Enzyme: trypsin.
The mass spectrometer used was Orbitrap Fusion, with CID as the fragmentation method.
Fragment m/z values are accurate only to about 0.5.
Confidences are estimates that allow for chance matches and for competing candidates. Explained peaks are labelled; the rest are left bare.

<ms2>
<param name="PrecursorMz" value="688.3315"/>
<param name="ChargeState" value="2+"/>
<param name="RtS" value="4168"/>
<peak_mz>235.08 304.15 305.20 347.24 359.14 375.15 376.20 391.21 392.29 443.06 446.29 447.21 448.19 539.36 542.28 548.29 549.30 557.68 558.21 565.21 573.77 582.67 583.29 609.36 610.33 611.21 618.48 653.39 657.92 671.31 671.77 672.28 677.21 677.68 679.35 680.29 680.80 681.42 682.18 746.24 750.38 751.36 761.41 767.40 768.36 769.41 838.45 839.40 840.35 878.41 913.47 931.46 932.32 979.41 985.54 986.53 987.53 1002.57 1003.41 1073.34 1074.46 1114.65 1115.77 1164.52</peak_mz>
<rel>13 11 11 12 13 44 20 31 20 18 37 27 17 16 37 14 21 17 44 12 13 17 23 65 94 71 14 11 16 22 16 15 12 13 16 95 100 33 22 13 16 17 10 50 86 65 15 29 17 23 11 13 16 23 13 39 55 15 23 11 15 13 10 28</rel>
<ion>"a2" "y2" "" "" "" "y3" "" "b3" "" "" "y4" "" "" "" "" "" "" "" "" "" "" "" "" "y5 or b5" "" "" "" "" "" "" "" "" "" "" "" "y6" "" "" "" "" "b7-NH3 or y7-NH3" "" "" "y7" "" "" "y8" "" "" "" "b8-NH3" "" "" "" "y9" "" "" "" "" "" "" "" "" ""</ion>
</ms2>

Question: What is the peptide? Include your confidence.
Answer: VYQFASAYAAER (prob. 99%)

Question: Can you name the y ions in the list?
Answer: y2, y3, y4, y6, y7, y8 and y9.

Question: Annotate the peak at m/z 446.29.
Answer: The annotation at m/z 446.29 is y4, which stands for the last 4 residues (AAER), charge 1+.

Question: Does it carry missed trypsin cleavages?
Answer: No site was missed.

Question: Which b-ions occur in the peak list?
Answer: b3.